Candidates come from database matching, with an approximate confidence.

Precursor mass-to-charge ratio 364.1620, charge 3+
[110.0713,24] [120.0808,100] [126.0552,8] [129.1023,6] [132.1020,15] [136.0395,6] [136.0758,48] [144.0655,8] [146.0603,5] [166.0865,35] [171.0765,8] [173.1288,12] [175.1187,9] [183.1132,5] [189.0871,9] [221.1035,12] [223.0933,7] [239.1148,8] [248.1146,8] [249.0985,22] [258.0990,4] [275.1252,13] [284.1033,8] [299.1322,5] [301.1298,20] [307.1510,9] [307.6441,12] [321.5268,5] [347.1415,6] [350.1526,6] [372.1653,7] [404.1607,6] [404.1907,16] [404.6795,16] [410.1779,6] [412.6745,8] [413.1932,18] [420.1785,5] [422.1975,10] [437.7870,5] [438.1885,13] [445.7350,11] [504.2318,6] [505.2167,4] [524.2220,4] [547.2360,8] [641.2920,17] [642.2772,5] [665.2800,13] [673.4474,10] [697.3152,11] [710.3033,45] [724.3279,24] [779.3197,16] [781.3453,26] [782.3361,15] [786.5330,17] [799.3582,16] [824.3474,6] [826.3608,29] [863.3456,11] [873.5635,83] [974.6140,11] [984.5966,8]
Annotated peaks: 110.07 (H immonium), 120.08 (F immonium), 136.08 (Y immonium), 166.09 (y1), 301.13 (b2), 347.14 (b6-NH3^2), 404.16 (b7-NH3^2), 410.18 (int. HTGN), 412.67 (b7^2), 420.18 (b3-H2O), 438.19 (b3), 710.30 (b6), 824.35 (b7)
Top hit: YHHTGNNTF [almost certain, 99%]
Formula: C48H63N15O15
Calculated monoisotopic mass: 1089.4628 Da
Intensity explained: 34%
Protein: Protein enabled homolog (ENAH, Q8N8S7)
Species: Homo sapiens
Neutral mass: 1089.464 Da
Residues whose order the peaks leave open: Y1-H2, T4-N6
Looks chimeric with: DTSLIRKTR (3+), giving 175.12 (y1), 673.45 (y5), 786.53 (y6), 873.56 (y7), 974.61 (y8)

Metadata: The sample is from Homo sapiens. Sample conditions: material: primary tumor tissue (colon); clinical group: colorectal adenocarcinoma; extract: HLA class I peptides (W6/32 immunoprecipitation). Enzyme: none (no digestion step). Mass spectrometer: Orbitrap Ascend.